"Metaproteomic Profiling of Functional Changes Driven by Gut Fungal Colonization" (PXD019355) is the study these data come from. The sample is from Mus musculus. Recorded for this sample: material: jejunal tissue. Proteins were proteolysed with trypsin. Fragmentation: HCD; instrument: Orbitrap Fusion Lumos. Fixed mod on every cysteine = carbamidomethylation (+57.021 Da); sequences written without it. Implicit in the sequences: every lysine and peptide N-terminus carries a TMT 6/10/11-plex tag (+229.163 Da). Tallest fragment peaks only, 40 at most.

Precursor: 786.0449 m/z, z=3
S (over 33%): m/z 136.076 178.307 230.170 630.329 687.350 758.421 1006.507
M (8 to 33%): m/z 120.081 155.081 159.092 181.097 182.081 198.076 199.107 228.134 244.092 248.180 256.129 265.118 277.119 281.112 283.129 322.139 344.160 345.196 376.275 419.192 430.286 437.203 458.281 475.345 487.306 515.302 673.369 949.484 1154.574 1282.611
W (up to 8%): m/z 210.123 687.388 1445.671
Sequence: DLGDGVYGFEYYPTIPGTY
Match probability: 0.99
Mods: only the fixed ones; Error: -0.9 ppm; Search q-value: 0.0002; Order taken from the database: V6-Y7, F9-E10, Y12-I15, P16-G17
Identified fragments: F immonium at 120.081; Y immonium at 136.076; internal PG at 155.081; internal PT-H2O at 181.097; y1 at 182.081; internal PT at 199.107; intact tag at 230.170; internal PGT at 256.129; y2-H2O at 265.118; internal FE at 277.119; y2 at 283.129; y3-H2O at 322.139; b1 at 345.196; y4-H2O at 419.192; a2 at 430.286; y4 at 437.203; b2 at 458.281; a3 at 487.306; b3 at 515.302; b4 at 630.329; b5 at 687.350; b7 at 949.484; b8 at 1006.507; b10 at 1282.611; b11 at 1445.671